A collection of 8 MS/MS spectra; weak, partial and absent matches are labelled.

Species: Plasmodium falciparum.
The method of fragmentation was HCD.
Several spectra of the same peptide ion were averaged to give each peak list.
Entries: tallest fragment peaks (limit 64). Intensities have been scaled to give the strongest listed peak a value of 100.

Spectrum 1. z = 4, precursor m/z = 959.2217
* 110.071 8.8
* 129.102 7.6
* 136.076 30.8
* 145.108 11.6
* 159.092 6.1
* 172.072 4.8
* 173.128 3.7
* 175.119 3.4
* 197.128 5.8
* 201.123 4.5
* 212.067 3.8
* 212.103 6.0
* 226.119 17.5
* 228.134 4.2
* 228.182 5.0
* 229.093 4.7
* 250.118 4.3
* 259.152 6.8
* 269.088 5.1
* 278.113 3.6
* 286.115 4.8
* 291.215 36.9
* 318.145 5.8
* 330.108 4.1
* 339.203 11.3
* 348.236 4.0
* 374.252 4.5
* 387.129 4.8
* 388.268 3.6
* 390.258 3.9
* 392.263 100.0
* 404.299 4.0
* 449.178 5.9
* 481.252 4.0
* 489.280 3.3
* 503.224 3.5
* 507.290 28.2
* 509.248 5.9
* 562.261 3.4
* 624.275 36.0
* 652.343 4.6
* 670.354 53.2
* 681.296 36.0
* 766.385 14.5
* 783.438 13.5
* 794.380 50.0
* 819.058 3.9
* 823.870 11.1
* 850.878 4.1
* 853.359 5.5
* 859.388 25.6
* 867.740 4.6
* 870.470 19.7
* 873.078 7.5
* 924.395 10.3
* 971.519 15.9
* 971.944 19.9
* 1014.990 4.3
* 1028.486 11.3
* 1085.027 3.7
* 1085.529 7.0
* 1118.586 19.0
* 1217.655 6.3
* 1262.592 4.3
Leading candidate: [iTRAQ4plex]-NSYDGIPNNFNHEAPQLIGNNYVFTSIYDTK[iTRAQ4plex] - 0.99
Labelled peaks:
mz,ion
291.215,y1
392.263,y2
507.290,y3
670.354,y4
783.438,y5
870.470,y6
971.519,y7
1118.586,y8
1217.655,y9
259.152,b1
509.248,b3
624.275,b4
681.296,b5
794.380,b6
823.870,b13++
859.388,b14++
971.944,b16++
1028.486,b17++
1085.027,b18++
374.252,y2-H2O
489.280,y3-H2O
652.343,y4-H2O
850.878,b14-NH3++
481.252,a3
766.385,a6
172.072,internal GN
173.128,internal SI-CO
201.123,internal SI
212.103,internal PN
226.119,internal PQ
229.093,internal NN
250.118,internal NY-CO
278.113,internal NY
286.115,internal GNN
339.203,internal PQL
449.178,internal GNNY
110.071,immonium H
136.076,immonium Y
145.108,whole tag
1085.529,b18++ iso1

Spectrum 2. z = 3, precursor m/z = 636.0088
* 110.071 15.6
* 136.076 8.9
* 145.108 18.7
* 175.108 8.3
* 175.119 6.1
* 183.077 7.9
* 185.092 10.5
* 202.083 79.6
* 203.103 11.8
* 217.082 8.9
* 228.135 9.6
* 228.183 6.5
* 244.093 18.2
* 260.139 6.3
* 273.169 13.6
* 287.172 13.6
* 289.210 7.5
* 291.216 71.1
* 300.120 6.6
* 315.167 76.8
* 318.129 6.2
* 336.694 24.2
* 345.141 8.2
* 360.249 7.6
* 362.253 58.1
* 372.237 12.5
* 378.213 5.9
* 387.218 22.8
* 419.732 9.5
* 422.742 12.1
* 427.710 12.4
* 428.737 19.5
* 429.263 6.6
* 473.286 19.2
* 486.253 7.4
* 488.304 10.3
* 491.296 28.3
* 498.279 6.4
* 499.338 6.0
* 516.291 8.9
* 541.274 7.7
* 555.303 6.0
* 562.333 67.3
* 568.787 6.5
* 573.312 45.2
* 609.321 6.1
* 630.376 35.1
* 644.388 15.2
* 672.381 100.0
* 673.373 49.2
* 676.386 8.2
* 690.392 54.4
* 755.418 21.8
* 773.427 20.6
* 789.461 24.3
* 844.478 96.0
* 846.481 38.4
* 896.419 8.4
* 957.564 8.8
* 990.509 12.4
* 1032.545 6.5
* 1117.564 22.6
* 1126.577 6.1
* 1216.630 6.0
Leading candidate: [iTRAQ4plex]-QVGSGVTTDQVQAEAK[iTRAQ4plex] - 0.99
Labelled peaks:
mz,ion
291.216,y1
362.253,y2
491.296,y3
562.333,y4
690.392,y5
789.461,y6
1032.545,y8
273.169,b1
372.237,b2
429.263,b3
516.291,b4
573.312,b5
672.381,b6
773.427,b7
1117.564,b10
1216.630,b11
473.286,y3-H2O
336.694,y5-H2O++
498.279,b4-H2O
555.303,b5-H2O
755.418,b7-H2O
644.388,a6
175.108,internal TT-CO
185.092,internal TT-H2O
202.083,internal GSG
203.103,internal TT
217.082,internal TD
228.135,internal QV
244.093,internal DQ
300.120,internal TTD-H2O
318.129,internal TTD
345.141,internal TDQ
145.108,whole tag
673.373,b6 iso1

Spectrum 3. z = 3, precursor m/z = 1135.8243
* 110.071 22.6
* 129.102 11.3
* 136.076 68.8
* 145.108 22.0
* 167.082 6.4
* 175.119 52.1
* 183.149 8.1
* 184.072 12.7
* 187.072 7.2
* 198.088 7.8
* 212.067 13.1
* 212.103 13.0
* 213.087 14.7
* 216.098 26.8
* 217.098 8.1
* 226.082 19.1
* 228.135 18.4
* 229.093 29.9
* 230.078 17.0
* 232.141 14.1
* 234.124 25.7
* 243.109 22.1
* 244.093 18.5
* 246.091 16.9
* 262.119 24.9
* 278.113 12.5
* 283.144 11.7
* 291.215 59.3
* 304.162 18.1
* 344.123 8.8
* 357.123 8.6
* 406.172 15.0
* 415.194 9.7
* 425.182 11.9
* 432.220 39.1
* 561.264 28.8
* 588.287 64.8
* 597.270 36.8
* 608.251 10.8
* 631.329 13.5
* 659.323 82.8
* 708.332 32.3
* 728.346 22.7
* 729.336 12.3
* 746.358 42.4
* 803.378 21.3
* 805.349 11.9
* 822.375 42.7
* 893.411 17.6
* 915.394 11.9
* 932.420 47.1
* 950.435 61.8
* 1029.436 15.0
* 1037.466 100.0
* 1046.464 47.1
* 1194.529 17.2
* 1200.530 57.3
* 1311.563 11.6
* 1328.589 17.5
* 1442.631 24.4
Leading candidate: [iTRAQ4plex]-SQNNASGENFSQMNFYNQYSGANFEQER - 0.99
Labelled peaks:
mz,ion
175.119,y1
304.162,y2
432.220,y3
561.264,y4
708.332,y5
822.375,y6
893.411,y7
950.435,y8
1037.466,y9
1200.530,y10
1328.589,y11
1442.631,y12
232.141,b1
588.287,b4
659.323,b5
746.358,b6
803.378,b7
932.420,b8
1046.464,b9
415.194,y3-NH3
805.349,y6-NH3
1311.563,y11-NH3
728.346,b6-H2O
729.336,b6-NH3
915.394,b8-NH3
1029.436,b9-NH3
631.329,a5
187.072,internal GE
198.088,internal SQ-H2O
216.098,internal SQ
226.082,internal EN-H2O
229.093,internal NN
234.124,internal NF-CO
243.109,internal QN
244.093,internal EN
246.091,internal MN
262.119,internal NF
278.113,internal YN
406.172,internal YNQ
425.182,internal NFY
136.076,immonium Y
145.108,whole tag
217.098,internal SQ iso1

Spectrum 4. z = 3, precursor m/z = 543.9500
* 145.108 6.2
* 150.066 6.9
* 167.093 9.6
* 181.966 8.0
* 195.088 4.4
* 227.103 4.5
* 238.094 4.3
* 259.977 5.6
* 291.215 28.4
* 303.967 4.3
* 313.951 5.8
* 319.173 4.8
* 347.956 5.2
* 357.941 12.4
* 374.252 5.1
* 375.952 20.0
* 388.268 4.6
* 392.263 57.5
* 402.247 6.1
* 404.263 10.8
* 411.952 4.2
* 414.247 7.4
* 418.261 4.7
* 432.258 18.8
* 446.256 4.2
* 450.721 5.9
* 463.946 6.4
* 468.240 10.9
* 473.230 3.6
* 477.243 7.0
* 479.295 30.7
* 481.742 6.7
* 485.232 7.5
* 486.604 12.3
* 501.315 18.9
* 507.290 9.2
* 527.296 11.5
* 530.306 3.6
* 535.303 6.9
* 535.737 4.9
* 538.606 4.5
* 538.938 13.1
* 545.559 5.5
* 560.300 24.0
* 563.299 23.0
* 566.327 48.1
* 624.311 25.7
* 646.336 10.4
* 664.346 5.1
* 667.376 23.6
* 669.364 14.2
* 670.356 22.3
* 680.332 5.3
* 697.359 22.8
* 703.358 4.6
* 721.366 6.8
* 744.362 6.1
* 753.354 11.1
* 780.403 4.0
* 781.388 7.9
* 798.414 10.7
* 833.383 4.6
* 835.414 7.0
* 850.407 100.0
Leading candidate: [iTRAQ4plex]-SSLMTGNQTSSTK[iTRAQ4plex] - 0.99
Labelled peaks:
mz,ion
291.215,y1
392.263,y2
479.295,y3
566.327,y4
667.376,y5
319.173,b2
432.258,b3
563.299,b4
664.346,b5
721.366,b6
835.414,b7
374.252,y2-H2O
414.247,b3-H2O
646.336,b5-H2O
703.358,b6-H2O
404.263,a3
535.303,a4
145.108,whole tag

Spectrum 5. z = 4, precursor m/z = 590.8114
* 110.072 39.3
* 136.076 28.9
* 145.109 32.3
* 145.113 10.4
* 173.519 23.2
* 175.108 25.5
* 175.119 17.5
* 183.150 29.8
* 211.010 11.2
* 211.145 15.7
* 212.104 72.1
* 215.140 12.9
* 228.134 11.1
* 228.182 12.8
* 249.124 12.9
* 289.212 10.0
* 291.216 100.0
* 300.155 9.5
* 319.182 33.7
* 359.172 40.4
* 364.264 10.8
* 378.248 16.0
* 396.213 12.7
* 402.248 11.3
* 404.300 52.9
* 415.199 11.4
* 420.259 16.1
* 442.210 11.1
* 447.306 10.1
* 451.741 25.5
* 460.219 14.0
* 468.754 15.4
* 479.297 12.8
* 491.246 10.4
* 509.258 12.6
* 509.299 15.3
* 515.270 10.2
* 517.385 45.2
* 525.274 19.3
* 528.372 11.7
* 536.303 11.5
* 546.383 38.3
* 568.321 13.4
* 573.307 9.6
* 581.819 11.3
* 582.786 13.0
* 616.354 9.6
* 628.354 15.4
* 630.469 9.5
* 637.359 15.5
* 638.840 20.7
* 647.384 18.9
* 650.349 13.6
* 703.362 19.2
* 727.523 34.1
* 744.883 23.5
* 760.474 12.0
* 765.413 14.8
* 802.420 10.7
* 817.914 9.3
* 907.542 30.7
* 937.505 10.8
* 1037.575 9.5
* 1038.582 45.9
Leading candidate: [iTRAQ4plex]-NHLQLEGLFFTNGEHTSK[iTRAQ4plex] - 0.99
Labelled peaks:
mz,ion
291.216,y1
378.248,y2
479.297,y3
616.354,y4
802.420,y6
509.258,y8++
582.786,y9++
396.213,b2
509.299,b3
637.359,b4
319.182,b4++
468.754,b7++
300.155,internal LEG
110.072,immonium H
145.109,whole tag

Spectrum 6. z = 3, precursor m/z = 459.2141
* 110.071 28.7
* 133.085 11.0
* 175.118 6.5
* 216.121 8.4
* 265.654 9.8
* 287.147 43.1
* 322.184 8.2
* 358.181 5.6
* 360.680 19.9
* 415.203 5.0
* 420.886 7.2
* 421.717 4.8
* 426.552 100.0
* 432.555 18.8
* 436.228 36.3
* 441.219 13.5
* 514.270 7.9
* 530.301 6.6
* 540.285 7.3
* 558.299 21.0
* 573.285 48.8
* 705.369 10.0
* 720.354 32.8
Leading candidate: [iTRAQ4plex]-S[Phospho]GSTVFHNFR - 0.55; [iTRAQ4plex]-SGS[Phospho]TVFHNFR - 0.30; [iTRAQ4plex]-SGST[Phospho]VFHNFR - 0.10
Labelled peaks for the leading candidate:
mz,ion
175.118,y1
322.184,y2
436.228,y3
573.285,y4
287.147,y4++
720.354,y5
360.680,y5++
358.181,b3-H3PO4
558.299,b5-H3PO4
705.369,b6-H3PO4
421.717,b7-H3PO4++
426.552,parent-H3PO4+++
110.071,immonium H

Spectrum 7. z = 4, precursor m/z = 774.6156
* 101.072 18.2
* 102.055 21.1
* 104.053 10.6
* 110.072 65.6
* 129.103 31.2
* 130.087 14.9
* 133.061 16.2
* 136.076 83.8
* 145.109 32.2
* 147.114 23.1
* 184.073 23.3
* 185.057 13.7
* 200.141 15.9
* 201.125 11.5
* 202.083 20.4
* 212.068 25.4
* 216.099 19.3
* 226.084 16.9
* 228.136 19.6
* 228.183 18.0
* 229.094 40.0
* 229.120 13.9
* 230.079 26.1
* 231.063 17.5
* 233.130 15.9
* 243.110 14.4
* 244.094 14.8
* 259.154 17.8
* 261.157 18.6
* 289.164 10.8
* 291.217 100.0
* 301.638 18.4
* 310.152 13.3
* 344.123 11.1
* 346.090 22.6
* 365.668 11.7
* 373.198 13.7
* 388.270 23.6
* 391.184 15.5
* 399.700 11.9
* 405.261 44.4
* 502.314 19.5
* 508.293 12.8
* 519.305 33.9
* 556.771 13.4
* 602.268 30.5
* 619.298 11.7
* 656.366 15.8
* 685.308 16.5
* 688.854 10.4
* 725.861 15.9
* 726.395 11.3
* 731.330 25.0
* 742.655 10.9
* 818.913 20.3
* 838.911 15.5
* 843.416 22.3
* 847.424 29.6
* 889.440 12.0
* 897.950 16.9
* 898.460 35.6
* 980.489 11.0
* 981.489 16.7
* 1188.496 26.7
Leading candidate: [iTRAQ4plex]-NNDNQIDDDLTGPYNNHINQHNNK[iTRAQ4plex] - 0.99
Labelled peaks:
mz,ion
291.217,y1
405.261,y2
519.305,y3
656.366,y4
898.460,y6
688.854,y10++
818.913,y12++
847.424,y13++
897.950,y14++
259.154,b1
373.198,b2
602.268,b4
843.416,b6
1188.496,b9
838.911,y13-NH3++
889.440,y14-NH3++
200.141,internal IN-CO
201.125,internal ID-CO
202.083,internal ND-CO
228.136,internal IN
229.094,internal NN
229.120,internal ID
230.079,internal ND
231.063,internal DD
243.110,internal NQ
344.123,internal NDN
346.090,internal DDD
101.072,immonium Q
110.072,immonium H
136.076,immonium Y
145.109,whole tag

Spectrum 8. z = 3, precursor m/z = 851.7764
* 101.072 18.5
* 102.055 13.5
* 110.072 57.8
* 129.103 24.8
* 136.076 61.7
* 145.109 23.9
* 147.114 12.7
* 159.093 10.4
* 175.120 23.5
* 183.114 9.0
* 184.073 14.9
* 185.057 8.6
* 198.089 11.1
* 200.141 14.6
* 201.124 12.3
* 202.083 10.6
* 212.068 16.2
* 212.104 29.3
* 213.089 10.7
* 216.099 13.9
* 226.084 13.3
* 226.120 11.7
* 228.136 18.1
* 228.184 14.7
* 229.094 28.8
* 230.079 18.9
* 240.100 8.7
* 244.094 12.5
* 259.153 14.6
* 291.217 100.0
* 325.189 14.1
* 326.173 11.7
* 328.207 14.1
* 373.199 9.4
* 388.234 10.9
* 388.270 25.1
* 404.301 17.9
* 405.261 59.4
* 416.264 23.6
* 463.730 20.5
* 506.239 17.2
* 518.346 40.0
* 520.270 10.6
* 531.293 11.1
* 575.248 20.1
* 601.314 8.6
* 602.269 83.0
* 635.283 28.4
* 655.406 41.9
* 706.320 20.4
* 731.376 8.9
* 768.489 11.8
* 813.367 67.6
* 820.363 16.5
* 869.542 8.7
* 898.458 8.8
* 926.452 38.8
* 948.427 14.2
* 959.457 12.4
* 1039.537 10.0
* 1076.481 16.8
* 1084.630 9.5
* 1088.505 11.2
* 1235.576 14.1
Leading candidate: [iTRAQ4plex]-NNNDPNILAETETNTLHINK[iTRAQ4plex] - 0.99
Labelled peaks:
mz,ion
291.217,y1
405.261,y2
518.346,y3
655.406,y4
328.207,y4++
768.489,y5
869.542,y6
1084.630,y8
259.153,b1
373.199,b2
602.269,b4
813.367,b6
926.452,b7
1039.537,b8
388.234,y2-NH3
898.458,a7
198.089,internal TN-H2O
200.141,internal NI-CO
202.083,internal ND-CO
212.104,internal PN
213.089,internal DP
216.099,internal TN
228.136,internal NI
229.094,internal NN
230.079,internal ND
325.189,internal PNI
102.055,immonium E
110.072,immonium H
145.109,whole tag